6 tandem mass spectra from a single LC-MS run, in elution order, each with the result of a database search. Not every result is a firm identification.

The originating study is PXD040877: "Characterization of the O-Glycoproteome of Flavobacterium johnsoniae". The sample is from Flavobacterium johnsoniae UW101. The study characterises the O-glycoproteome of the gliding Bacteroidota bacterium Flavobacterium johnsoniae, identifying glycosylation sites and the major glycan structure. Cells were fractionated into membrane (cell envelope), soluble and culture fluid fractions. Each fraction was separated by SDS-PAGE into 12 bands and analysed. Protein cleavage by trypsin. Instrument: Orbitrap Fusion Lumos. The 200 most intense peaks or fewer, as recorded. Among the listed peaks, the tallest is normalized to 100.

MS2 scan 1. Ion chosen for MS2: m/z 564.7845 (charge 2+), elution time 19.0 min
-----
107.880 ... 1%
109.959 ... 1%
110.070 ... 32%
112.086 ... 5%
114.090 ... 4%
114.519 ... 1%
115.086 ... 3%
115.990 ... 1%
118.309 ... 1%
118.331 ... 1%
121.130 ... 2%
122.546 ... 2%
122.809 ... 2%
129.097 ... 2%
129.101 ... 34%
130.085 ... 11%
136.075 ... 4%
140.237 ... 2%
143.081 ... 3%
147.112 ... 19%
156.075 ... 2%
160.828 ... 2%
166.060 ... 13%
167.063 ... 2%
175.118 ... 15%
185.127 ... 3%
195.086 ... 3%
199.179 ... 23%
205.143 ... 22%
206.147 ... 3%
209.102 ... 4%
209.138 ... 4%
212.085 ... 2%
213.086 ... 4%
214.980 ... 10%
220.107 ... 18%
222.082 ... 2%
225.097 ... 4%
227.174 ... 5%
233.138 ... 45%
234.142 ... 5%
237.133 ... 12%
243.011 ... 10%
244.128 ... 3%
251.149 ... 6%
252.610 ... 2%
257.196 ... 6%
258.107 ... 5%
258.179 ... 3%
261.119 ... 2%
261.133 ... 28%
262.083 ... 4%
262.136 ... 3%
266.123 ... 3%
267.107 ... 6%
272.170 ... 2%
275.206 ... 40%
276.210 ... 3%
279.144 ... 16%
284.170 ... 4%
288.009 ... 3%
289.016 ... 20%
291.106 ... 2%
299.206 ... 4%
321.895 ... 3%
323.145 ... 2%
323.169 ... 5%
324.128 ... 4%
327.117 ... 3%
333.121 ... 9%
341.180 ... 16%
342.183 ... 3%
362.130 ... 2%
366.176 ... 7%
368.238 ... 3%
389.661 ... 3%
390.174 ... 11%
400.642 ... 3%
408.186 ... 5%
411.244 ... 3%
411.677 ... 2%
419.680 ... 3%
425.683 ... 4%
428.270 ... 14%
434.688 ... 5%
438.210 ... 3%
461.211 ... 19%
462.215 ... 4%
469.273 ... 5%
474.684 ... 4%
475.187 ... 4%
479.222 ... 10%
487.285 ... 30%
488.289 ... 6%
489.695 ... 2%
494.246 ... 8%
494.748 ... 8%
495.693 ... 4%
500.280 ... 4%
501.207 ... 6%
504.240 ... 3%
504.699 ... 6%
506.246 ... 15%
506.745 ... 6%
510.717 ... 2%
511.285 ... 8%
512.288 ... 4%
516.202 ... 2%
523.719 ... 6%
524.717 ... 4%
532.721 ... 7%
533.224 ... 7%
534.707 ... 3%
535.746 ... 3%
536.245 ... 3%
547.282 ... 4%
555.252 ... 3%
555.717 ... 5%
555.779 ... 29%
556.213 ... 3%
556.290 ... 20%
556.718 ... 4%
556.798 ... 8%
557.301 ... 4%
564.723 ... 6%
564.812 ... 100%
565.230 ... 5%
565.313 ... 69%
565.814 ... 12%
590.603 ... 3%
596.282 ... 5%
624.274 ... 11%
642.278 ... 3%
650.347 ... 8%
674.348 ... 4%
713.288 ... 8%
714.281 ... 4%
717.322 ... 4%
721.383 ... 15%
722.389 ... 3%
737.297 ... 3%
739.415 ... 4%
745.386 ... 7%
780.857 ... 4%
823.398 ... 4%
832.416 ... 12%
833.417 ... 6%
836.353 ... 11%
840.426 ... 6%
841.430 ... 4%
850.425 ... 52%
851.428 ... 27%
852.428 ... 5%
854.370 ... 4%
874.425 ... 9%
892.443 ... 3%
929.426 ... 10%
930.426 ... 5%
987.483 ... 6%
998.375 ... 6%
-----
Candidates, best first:
* (ac)-VHEAYPDKK, 90%
Theoretical neutral mass: 1127.5611 Da | Intensity explained: 41% | Cleavages seen: 7 of 8 | Protein's organism: Flavobacterium johnsoniae | Stretches of unproven order: P6-D7
Peaks accounted for: [(850.425, "y7"), (275.206, "y2"), (129.101, "y1-H2O"), (110.070, "imm(H)"), (487.285, "y4"), (555.779, "precursor-H2O++"), (261.133, "b2-H2O"), (851.428, "y7 isotope"), (147.112, "y1"), (461.211, "b4-H2O"), (341.180, "int PDK"), (279.144, "b2"), (721.383, "y6"), (832.416, "y7-H2O"), (390.174, "b3-H2O"), (624.274, "b5-H2O"), (836.353, "b7-H2O"), (130.085, "y1-NH3"), (479.222, "b4"), (494.246, "y8++"), (494.748, "y8++ isotope"), (650.347, "y5"), (267.107, "int HE"), (488.289, "y4 isotope"), (501.207, "int HEAY"), (833.417, "y7-H2O isotope"), (251.149, "a2"), (987.483, "y8"), (257.196, "y2-H2O"), (408.186, "b3"), (469.273, "y4-H2O"), (852.428, "y7 2nd isotope"), (462.215, "b4-H2O isotope"), (114.090, "a1"), (213.086, "int PD"), (854.370, "b7"), (136.075, "imm(Y)"), (722.389, "y6 isotope"), (262.136, "b2-H2O isotope"), (504.240, "int YPDK"), (258.179, "y2-NH3"), (342.183, "int PDK isotope"), (642.278, "b5"), (276.210, "y2 isotope"), (244.128, "int DK")]

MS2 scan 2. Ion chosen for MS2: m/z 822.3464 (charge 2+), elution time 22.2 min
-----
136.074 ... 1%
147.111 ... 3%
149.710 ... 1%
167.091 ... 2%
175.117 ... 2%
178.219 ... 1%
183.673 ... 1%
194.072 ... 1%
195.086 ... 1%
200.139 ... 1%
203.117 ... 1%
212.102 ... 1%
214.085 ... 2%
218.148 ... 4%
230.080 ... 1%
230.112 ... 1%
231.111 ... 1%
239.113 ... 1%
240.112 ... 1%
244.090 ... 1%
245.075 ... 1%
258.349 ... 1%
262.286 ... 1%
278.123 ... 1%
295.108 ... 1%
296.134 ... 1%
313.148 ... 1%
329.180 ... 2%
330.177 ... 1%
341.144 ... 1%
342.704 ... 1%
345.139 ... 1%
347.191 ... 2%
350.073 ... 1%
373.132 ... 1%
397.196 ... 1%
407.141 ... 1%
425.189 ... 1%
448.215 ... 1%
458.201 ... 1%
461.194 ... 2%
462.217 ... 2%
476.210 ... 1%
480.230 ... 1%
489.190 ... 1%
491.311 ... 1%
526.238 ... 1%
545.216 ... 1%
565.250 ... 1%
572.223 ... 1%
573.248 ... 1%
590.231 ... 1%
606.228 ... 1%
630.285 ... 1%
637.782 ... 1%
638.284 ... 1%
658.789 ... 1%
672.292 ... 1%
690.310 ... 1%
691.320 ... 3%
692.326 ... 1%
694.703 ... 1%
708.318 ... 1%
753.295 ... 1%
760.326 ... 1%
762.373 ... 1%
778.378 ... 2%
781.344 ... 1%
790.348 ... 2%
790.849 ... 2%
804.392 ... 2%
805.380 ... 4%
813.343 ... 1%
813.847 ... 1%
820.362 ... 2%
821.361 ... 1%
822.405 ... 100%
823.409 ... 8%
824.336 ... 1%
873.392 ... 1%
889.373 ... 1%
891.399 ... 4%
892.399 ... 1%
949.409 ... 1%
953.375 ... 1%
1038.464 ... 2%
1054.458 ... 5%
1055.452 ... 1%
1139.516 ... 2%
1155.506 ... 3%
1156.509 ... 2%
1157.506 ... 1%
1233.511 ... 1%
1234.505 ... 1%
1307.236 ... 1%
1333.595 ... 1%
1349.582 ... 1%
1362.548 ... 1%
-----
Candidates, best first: unknown

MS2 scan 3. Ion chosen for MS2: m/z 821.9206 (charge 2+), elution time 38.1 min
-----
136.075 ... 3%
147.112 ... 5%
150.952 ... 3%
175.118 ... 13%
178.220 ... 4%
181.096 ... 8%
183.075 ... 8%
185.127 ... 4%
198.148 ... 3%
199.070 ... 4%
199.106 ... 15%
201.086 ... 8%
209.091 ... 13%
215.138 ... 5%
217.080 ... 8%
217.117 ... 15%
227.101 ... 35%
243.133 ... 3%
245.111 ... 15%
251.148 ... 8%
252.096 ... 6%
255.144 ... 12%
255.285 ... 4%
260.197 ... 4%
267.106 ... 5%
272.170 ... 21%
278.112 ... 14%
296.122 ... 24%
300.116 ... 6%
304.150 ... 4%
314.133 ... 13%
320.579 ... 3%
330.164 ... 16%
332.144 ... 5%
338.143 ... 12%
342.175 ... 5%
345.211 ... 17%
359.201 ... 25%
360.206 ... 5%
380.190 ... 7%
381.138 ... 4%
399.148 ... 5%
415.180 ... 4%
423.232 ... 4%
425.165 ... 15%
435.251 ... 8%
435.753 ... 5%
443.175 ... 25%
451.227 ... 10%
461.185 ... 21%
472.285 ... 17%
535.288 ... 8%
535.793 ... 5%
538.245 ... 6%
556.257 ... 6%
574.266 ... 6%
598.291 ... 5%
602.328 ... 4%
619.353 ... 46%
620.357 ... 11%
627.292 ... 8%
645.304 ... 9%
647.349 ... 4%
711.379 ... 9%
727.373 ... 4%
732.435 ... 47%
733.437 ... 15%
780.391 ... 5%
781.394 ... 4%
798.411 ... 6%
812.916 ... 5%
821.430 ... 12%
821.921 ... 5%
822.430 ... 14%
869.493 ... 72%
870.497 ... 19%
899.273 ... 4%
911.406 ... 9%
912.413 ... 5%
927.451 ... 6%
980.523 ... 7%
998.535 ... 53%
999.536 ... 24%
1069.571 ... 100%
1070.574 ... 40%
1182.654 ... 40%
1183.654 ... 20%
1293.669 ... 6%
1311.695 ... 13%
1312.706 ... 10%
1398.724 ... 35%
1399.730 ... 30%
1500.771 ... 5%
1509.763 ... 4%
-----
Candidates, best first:
* (ac)-TTSEIAEHLFLSPR, 90%
Theoretical neutral mass: 1641.8362 Da | Intensity explained: 80% | Cleavages seen: 12 of 13 | Protein's organism: Flavobacterium johnsoniae | Stretches of unproven order: T1-T2
Peaks accounted for: [(1069.571, "y9"), (869.493, "y7"), (998.535, "y8"), (732.435, "y6"), (619.353, "y5"), (1070.574, "y9 isotope"), (1182.654, "y10"), (227.101, "b2-H2O"), (1398.724, "y12"), (1399.730, "y12 isotope"), (443.175, "b4-H2O"), (359.201, "y3"), (999.536, "y8 isotope"), (461.185, "b4"), (272.170, "y2"), (1183.654, "y10 isotope"), (870.497, "y7 isotope"), (472.285, "y4"), (330.164, "int SEI"), (245.111, "b2"), (217.117, "a2"), (733.437, "y6 isotope"), (314.133, "b3-H2O"), (1311.695, "y11"), (175.118, "y1"), (255.144, "y2-NH3"), (338.143, "int AEH"), (620.357, "y5 isotope"), (1312.706, "y11 isotope"), (451.227, "int IAEH"), (911.406, "b8"), (645.304, "b6"), (183.075, "int AE-H2O"), (435.251, "y7++"), (217.080, "int SE"), (201.086, "int AE"), (627.292, "b6-H2O"), (251.148, "int HL"), (535.288, "y9++"), (980.523, "y8-H2O"), (380.190, "int EHL"), (556.257, "b5-H2O"), (574.266, "b5"), (342.175, "y3-NH3"), (535.793, "y9++ isotope"), (332.144, "b3"), (821.921, "precursor++"), (435.753, "y7++ isotope"), (267.106, "int EH"), (912.413, "b8 isotope"), (215.138, "int EI-CO"), (360.206, "y3 isotope"), (812.916, "precursor-H2O++"), (602.328, "y5-NH3"), (647.349, "y11-H2O++"), (304.150, "a3"), (199.070, "int SE-H2O"), (185.127, "int IA"), (243.133, "int EI")]

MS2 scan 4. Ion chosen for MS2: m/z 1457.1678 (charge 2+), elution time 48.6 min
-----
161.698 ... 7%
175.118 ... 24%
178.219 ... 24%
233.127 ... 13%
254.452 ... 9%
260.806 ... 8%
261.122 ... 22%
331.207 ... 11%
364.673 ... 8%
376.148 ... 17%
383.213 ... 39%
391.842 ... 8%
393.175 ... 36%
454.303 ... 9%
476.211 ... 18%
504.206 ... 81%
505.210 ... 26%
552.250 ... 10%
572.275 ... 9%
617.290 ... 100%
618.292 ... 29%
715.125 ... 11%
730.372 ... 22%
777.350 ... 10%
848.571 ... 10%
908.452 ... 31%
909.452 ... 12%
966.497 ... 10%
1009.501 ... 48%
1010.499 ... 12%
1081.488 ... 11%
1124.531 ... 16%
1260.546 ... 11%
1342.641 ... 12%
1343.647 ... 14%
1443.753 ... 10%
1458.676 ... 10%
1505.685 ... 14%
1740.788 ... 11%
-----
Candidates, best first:
* (+26)-YADQLINSGWAYYAFDTPEALDAHR, 90%
Theoretical neutral mass: 2912.3406 Da | Intensity explained: 70% | Cleavages seen: 12 of 24 | Protein's organism: Flavobacterium johnsoniae | Stretches of unproven order: Y1-A2, N7-Y12, A14-F15, P18-D22, A23-H24
Peaks accounted for: [(617.290, "b5"), (504.206, "b4"), (1009.501, "y9"), (383.213, "y3"), (908.452, "y8"), (618.292, "b5 isotope"), (505.210, "b4 isotope"), (175.118, "y1"), (261.122, "b2"), (730.372, "b6"), (476.211, "a4"), (376.148, "b3"), (1124.531, "y10"), (1343.647, "y12 isotope"), (1505.685, "y13"), (233.127, "a2"), (1010.499, "y9 isotope"), (909.452, "y8 isotope"), (1342.641, "y12")]

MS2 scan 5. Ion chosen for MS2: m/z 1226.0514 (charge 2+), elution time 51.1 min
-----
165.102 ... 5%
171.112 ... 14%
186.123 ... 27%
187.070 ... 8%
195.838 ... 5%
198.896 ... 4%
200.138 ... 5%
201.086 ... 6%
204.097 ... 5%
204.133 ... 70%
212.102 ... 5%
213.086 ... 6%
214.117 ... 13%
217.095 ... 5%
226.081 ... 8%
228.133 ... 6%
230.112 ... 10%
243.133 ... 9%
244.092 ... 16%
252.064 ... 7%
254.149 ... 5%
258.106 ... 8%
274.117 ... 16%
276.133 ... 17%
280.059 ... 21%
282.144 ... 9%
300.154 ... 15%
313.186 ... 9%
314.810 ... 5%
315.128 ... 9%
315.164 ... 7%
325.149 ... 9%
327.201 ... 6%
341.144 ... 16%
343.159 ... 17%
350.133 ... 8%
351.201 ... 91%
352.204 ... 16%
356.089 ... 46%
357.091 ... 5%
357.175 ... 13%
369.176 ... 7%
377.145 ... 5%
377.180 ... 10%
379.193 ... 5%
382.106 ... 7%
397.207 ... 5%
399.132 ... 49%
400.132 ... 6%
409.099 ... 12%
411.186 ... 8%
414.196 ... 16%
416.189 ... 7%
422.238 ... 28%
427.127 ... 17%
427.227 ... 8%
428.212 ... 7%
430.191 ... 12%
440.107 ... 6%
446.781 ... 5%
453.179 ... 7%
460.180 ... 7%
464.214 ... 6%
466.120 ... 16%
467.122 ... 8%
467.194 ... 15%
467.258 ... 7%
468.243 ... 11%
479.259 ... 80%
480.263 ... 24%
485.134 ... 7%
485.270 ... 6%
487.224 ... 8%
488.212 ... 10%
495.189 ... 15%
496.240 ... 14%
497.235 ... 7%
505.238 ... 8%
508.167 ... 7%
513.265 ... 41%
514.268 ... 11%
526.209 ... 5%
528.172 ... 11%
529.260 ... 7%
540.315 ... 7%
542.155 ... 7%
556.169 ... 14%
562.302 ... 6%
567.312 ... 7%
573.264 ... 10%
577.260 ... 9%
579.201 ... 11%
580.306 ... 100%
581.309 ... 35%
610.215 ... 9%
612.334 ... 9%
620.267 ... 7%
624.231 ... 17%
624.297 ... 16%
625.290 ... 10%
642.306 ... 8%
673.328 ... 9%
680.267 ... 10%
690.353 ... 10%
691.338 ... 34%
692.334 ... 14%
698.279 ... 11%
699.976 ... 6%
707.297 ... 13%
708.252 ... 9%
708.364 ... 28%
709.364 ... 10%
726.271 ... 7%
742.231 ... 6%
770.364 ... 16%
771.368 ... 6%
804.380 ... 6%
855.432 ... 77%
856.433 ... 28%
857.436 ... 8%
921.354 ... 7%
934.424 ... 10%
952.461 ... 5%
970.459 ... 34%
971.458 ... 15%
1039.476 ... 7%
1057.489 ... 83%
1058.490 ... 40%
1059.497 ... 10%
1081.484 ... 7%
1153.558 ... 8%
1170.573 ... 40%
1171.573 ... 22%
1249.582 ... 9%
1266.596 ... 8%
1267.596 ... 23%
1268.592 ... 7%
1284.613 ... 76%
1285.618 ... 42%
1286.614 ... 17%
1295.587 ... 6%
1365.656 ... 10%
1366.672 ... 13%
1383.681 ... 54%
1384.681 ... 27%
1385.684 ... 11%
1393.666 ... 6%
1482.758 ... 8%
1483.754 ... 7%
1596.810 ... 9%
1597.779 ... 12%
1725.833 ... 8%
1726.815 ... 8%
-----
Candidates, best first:
* FC(triox)GAEGLENVVNLSDFQTGAFGK, 85%
Theoretical neutral mass: 2450.1060 Da | Intensity explained: 71% | Cleavages seen: 17 of 22 | Protein's organism: Flavobacterium johnsoniae | Stretches of unproven order: F1-G3, G6-L7, E8-N9, G22-K23
Peaks accounted for: [(580.306, "y6"), (351.201, "y3"), (1057.489, "y10"), (479.259, "y5"), (855.432, "y8"), (1284.613, "y12"), (204.133, "y2"), (1383.681, "y13"), (399.132, "a4"), (356.089, "b3"), (1285.618, "y12 isotope"), (1170.573, "y11"), (1058.490, "y10 isotope"), (581.309, "y6 isotope"), (691.338, "y7-NH3"), (970.459, "y9"), (422.238, "y4"), (708.364, "y7"), (856.433, "y8 isotope"), (186.123, "y2-H2O"), (1384.681, "y13 isotope"), (480.263, "y5 isotope"), (1267.596, "y12-NH3"), (1171.573, "y11 isotope"), (280.059, "int C(triox)GA"), (276.133, "int FQ"), (1286.614, "y12 2nd isotope"), (427.127, "b4"), (343.159, "int ENV"), (352.204, "y3 isotope"), (244.092, "int EN"), (414.196, "int GLEN"), (300.154, "int EGL"), (971.458, "y9 isotope"), (556.169, "b5"), (171.112, "int GL"), (357.175, "int LEN"), (214.117, "int NV"), (430.191, "int NLSD"), (409.099, "int C(triox)GAE"), (1385.684, "y13 2nd isotope"), (698.279, "a7"), (528.172, "a5"), (377.180, "int FQT"), (230.112, "int QT"), (709.364, "y7 isotope"), (690.353, "y7-H2O"), (1059.497, "y10 2nd isotope"), (315.128, "int GAEG"), (313.186, "int NVV"), (282.144, "int EGL-H2O"), (325.149, "int ENV-H2O"), (243.133, "int LE"), (226.081, "int EN-H2O"), (1482.758, "y14"), (857.436, "y8 2nd isotope"), (1725.833, "y16"), (187.070, "int EG"), (350.133, "int SDF"), (1266.596, "y12-H2O"), (258.106, "int GAE"), (1153.558, "y11-NH3"), (427.227, "int NVVN"), (1039.476, "y10-H2O"), (1268.592, "y12-NH3 isotope"), (315.164, "int NLS"), (726.271, "b7"), (1483.754, "y14 isotope"), (228.133, "int NL"), (327.201, "int VNL"), (400.132, "a4 isotope"), (562.302, "y6-H2O"), (201.086, "int AE"), (357.091, "b3 isotope"), (200.138, "int NL-CO"), (212.102, "int QT-H2O")]

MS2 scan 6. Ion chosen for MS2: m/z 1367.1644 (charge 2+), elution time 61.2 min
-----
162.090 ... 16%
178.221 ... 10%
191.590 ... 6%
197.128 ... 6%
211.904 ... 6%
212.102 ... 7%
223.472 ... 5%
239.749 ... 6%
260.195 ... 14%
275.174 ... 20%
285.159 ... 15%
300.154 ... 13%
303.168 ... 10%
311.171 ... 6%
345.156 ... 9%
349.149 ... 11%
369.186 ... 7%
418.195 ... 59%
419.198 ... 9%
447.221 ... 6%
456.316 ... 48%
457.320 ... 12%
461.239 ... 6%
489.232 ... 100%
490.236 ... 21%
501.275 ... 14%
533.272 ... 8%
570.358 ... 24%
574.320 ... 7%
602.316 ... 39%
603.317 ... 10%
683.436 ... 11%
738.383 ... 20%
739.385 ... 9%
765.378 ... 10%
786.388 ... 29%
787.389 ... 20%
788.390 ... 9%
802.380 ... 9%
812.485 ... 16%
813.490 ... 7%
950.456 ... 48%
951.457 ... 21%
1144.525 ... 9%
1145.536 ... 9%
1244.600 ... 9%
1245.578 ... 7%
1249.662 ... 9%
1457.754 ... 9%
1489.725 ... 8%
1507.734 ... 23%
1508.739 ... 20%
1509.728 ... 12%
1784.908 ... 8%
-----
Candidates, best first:
* (ac)-FIDALYNAYIGSDASMFEINPVLK, 90%
Theoretical neutral mass: 2732.3408 Da | Intensity explained: 72% | Cleavages seen: 12 of 23 | Protein's organism: Flavobacterium johnsoniae | Stretches of unproven order: F1-I2, N7-A8, Y9-I10, G11-F17, P21-V22, L23-K24
Peaks accounted for: [(489.232, "b4"), (418.195, "b3"), (456.316, "y4"), (950.456, "b8"), (602.316, "b5"), (570.358, "y5"), (1507.734, "y14"), (951.457, "b8 isotope"), (490.236, "b4 isotope"), (275.174, "a2"), (1508.739, "y14 isotope"), (162.090, "a1"), (812.485, "y7"), (285.159, "b2-H2O"), (260.195, "y2"), (300.154, "int IDA"), (457.320, "y4 isotope"), (683.436, "y6"), (349.149, "int YNA"), (303.168, "b2"), (603.317, "b5 isotope"), (765.378, "b6"), (419.198, "b3 isotope"), (1489.725, "y14-H2O"), (574.320, "a5"), (813.490, "y7 isotope"), (212.102, "int NP"), (461.239, "a4"), (311.171, "int NPV"), (197.128, "int PV")]